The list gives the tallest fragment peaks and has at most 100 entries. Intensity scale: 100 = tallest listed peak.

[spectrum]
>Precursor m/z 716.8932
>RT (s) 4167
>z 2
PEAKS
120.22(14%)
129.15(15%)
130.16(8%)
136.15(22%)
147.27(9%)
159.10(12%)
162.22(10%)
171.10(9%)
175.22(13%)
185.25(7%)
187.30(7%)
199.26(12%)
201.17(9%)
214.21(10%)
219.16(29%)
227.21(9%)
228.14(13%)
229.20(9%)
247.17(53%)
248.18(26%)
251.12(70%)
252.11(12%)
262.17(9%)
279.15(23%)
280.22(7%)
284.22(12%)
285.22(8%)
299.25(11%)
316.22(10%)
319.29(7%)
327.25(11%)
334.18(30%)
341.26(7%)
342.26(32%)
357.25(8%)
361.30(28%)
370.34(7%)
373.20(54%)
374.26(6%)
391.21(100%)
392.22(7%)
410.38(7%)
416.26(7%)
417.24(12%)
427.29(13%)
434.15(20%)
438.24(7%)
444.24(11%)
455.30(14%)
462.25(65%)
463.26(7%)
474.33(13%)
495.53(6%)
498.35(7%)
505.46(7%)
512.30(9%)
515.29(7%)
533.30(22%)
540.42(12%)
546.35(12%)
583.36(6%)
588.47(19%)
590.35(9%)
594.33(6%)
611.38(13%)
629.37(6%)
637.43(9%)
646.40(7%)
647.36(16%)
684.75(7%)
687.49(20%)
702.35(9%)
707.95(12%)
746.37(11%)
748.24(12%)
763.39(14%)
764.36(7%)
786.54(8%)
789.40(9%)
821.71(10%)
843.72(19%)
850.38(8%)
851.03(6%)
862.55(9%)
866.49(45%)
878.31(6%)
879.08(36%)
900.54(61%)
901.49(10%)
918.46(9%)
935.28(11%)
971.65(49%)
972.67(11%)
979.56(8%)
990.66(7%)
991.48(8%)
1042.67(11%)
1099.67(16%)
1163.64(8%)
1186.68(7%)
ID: (+26)-YGSGAAGGVVNIITK [probable, 85%]
Precursor error: -0.2 ppm; Explained intensity: 52%; Cleavages seen: 13 of 14; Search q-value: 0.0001
Peak assignments: 147.27 (y1), 248.18 (y2), 361.30 (y3), 474.33 (y4), 588.47 (y5), 687.49 (y6), 786.54 (y7), 843.72 (y8), 900.54 (y9), 971.65 (y10), 1042.67 (y11), 1099.67 (y12), 1186.68 (y13), 247.17 (b2), 334.18 (b3), 391.21 (b4), 462.25 (b5), 533.30 (b6), 590.35 (b7), 647.36 (b8), 746.37 (b9), 129.15 (y1-H2O), 316.22 (b3-H2O), 373.20 (b4-H2O), 444.24 (b5-H2O), 515.29 (b6-H2O), 629.37 (b8-H2O), 162.22 (a1), 219.16 (a2), 707.95 (p-H2O²⁺), 136.15 (Imm-Y), 374.26 (b4-H2O M+1), 392.22 (b4 M+1), 463.26 (b5 M+1), 901.49 (y9 M+1), 972.67 (y10 M+1)

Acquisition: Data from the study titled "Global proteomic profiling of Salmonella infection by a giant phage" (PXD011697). Experimental condition: organism: Salmonella enterica serovar Typhimurium; material: cells; medium: M9CA medium with glucose. The protease used was trypsin. For these measurements the instrument was Orbitrap Fusion Lumos. The fragment scans are low resolution (about ±0.5 m/z).